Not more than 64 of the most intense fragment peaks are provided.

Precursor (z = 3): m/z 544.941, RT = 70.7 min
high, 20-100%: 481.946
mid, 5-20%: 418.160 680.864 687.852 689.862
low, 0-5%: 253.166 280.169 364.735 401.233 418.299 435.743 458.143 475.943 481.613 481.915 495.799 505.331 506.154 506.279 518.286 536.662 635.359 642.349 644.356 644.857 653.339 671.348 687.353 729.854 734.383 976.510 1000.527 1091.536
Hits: {"[TMTpro]-LSC[Carbamidomethyl]S[Phospho]LEDLRR": "90%"}
Mods: a TMTpro tag on the N-terminus, carbamidomethylation on C3 and phosphorylation on S4
Elemental formula: C58[13C]7H115N18[15N]2O24PS
From protein: Liprin-beta-2 (Ppfibp2, O35711)
Observed mass: 1631.801 Da
Ions assigned:
  280.169 y4(2+)
  401.233 y6(2+)
  418.299 b1
  435.743 y7-H3PO4(2+)
  505.331 b2
  671.348 y5-NH3
  680.864 b9-H3PO4(2+)
  729.854 b9(2+)
  734.383 b4-H3PO4
  976.510 b6-H3PO4
  1091.536 b7-H3PO4

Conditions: The biological material was derived from Mus musculus. Recorded for this sample: material: bone marrow-derived macrophages. Enzymatic digestion was performed using trypsin. Instrument: Orbitrap Eclipse (fragmentation by CID).